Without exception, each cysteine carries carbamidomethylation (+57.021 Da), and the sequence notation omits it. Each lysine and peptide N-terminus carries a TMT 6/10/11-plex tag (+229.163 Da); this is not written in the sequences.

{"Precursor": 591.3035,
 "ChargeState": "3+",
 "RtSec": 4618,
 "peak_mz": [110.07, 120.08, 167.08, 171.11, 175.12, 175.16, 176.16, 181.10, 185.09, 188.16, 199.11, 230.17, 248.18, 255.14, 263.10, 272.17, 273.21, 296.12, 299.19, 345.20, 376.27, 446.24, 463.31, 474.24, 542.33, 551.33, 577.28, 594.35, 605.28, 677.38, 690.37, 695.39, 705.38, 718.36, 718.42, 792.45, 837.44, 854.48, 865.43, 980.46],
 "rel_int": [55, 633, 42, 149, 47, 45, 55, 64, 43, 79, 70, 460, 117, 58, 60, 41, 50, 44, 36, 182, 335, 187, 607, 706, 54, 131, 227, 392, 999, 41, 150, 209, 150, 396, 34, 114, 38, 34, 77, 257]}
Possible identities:
1. DEMIFDPTMSK - 0.99
Molecular formula: C72[13C]8H128N14[15N]2O24S2 | Calculated mass: 1770.8938 Da | Precursor mass error: -2.9 ppm | Matched intensity: 85% | Bonds covered: 10 of 10 | Protein match: Eukaryotic translation initiation factor 2 subunit 2 (EIF2S2, P20042) | Species: Homo sapiens | Observed mass: 1770.889 Da | Cleavage: one end was not made by the enzyme
Fragment matches: b3 at 605.28, b2 at 474.24, Imm-F at 120.08, y2 at 463.31, cleaved tag at 230.17, b4 at 718.36, y3 at 594.35, y1 at 376.27, b6 at 980.46, a3 at 577.28, y4 at 695.39, a2 at 446.24, b1 at 345.20, a4 at 690.37, internal PT-CO at 171.11, y5 at 792.45, b5 at 865.43, internal PT at 199.11, internal PT-H2O at 181.10, internal FD at 263.10, y4-H2O at 677.38, a5 at 837.44

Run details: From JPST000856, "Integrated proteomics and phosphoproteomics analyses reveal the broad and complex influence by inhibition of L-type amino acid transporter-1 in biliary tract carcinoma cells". Biological source: Homo sapiens. Enzyme used for proteolysis: trypsin. Analysis was carried out on Q Exactive.